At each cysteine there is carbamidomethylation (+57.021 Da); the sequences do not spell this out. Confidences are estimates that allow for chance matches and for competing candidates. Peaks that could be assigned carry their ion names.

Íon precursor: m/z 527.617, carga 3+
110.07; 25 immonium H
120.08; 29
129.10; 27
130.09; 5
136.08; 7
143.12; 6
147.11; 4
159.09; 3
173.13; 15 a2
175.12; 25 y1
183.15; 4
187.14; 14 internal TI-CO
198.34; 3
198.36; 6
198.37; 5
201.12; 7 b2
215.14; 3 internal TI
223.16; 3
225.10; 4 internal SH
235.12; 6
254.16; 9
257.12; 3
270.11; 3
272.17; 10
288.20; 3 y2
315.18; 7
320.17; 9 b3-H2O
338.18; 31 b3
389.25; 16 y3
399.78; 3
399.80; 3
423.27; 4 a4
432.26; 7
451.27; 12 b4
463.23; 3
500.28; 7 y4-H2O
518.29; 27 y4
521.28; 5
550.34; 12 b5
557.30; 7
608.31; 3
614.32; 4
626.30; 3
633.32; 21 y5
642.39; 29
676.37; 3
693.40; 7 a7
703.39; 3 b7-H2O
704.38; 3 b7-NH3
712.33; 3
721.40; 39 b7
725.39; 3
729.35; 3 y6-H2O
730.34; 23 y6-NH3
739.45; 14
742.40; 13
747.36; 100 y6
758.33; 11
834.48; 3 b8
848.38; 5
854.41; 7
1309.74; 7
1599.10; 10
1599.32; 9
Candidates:
1) ISHIVNGINDETIR (99%)
Modified residues: none; Chemical formula: C67H113N21O23; Matched intensity: 59%; Bonds covered: 11 of 13; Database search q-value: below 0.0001; Source protein: Putative laminin gamma-1 chain (A0A3Q0KS26); Protein positions: 1406-1419; Measured neutral mass: 1579.829 Da; Order not shown by the fragments: I1-S2, N6-G7

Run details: Sample from Schistosoma mansoni. Digestion protease: trypsin.